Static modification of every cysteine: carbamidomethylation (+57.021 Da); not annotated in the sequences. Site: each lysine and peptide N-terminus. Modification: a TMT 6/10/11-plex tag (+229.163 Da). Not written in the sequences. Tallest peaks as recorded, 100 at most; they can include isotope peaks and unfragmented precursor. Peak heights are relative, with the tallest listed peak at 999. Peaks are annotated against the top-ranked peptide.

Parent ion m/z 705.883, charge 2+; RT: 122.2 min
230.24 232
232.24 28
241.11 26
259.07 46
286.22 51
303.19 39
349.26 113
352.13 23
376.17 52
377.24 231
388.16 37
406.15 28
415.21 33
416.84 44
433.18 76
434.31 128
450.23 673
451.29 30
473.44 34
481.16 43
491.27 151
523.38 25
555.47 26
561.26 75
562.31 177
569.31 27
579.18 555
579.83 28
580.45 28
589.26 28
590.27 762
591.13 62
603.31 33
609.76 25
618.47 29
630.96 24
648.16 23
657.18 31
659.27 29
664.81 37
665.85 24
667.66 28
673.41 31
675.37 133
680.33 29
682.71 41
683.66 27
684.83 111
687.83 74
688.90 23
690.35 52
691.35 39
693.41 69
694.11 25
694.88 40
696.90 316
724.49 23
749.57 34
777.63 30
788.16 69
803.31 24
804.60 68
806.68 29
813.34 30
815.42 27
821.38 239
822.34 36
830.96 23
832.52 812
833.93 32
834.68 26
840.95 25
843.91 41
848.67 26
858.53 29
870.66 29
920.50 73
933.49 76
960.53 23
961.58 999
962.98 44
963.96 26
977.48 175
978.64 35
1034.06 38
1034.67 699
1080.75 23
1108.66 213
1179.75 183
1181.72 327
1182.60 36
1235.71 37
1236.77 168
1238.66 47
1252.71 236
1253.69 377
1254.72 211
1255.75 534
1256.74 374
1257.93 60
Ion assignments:
y2 +GR	232.24
y3 +A	303.19
y4 +F	450.23
y5 +E	579.18
y7 +IE	821.38
y8 +V	920.50
y9 +G	977.48
y10 +G	1034.67
b1 +F	377.24
b2 +G	434.31
b3 +G	491.27
b4 +V	590.27
b6 +IE	832.52
b7 +E	961.58
b8 +F	1108.66
b9 +A	1179.75
b10 +G	1236.77
y3-NH3	286.22
y5-H2O	561.26
y6-H2O	690.35
y9-NH3	960.53
b3-H2O	473.44
a1	349.26
a5	675.37
a4 or y5-NH3	562.31
precursor-H2O^2	696.90
y4 isotope	451.29
b4 isotope	591.13
y7 isotope	822.34
y9 isotope	978.64
Peptide call: FGGVIEEFAGR
Match confidence: 0.99
Chemical formula: C62[13C]4H100N15[15N]O18
Monoisotopic mass: 1409.7506 Da
Share of listed intensity explained: 61%
Backbone bonds with an ion: 9 of 10
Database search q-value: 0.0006
Taxon: Paratrimastix pyriformis
Observed mass: 1409.751 Da

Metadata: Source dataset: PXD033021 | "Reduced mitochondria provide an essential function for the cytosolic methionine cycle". In terms of species, the sample is from Paratrimastix pyriformis. Sample details: material: cells; tmt channels: differential centrifugation subcellular fractions (LOPIT). Proteins were digested with trypsin. Which instrument and fragmentation? Orbitrap Fusion and CID. Expect fragment mass errors of up to 0.5 m/z.